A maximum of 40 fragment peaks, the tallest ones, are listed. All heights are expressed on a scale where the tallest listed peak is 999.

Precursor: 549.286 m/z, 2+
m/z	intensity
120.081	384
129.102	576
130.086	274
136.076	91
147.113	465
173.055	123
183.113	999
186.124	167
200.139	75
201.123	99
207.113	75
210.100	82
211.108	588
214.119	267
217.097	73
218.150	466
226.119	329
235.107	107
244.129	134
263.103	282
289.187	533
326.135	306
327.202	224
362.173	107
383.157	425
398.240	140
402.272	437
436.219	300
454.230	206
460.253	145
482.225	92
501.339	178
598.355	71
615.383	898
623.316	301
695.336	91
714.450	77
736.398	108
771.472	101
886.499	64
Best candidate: FDVIYGGAQK
Match confidence: good, 95%
Modified residues: none
Monoisotopic mass: 1096.5553 Da
Bonds covered: 6 of 9
From protein: Phosphoserine aminotransferase (serC, P80862)
Protein's organism: Bacillus subtilis
Interpreted peaks:
y1-H2O: 129.102
y1: 147.113
imm. F: 120.081
y6: 623.316
b2: 263.103
y1-NH3: 130.086
y5: 460.253
y7: 736.398
a2: 235.107
b3: 362.173
b6: 695.336
imm. Y: 136.076

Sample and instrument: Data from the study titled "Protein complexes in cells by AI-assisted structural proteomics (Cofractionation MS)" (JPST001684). Source species: Bacillus subtilis subsp. subtilis str. 168. Recorded for this sample: strain: 168. Digestion protease: trypsin. The mass spectrometer was Q Exactive.